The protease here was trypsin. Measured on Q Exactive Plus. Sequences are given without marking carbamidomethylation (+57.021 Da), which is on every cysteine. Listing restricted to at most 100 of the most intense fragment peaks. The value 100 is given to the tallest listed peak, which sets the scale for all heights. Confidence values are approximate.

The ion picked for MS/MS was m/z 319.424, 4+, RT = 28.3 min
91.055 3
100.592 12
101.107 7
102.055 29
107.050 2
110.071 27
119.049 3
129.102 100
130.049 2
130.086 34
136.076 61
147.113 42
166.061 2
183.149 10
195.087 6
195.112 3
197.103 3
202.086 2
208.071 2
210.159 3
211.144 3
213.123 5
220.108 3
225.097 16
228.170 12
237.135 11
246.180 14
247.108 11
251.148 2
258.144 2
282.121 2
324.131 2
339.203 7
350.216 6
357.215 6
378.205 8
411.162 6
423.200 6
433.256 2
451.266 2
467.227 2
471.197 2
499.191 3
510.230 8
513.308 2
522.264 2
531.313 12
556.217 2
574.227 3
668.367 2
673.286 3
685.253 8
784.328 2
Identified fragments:
* 147.113 = y1 +K
* 246.180 = y2 +V
* 531.313 = y5 +GEV
* 668.367 = y6 +H
* 378.205 = y7++ +S
* 228.170 = b2 +KV
* 357.215 = b3 +E
* 129.102 = y1-H2O
* 130.086 = y1-NH3
* 210.159 = b2-H2O
* 211.144 = b2-NH3
* 339.203 = b3-H2O
* 101.107 = a1
* 195.087 = int HG
* 197.103 = int SH-CO
* 225.097 = int SH
* 282.121 = int SHG
* 324.131 = int HGE
* 411.162 = int SHGE
* 423.200 = int HGEV
* 102.055 = imm E
* 110.071 = imm H
* 136.076 = imm Y
Best match: KVEYSHGEVVK
Confidence: almost certain
Modifications: none
Elemental formula: C57H91N15O18
Theoretical neutral mass: 1273.6667 Da
Explained intensity: 77%
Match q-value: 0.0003
Measured neutral mass: 1273.667 Da
Order not shown by the fragments: K1-V2, G7-V9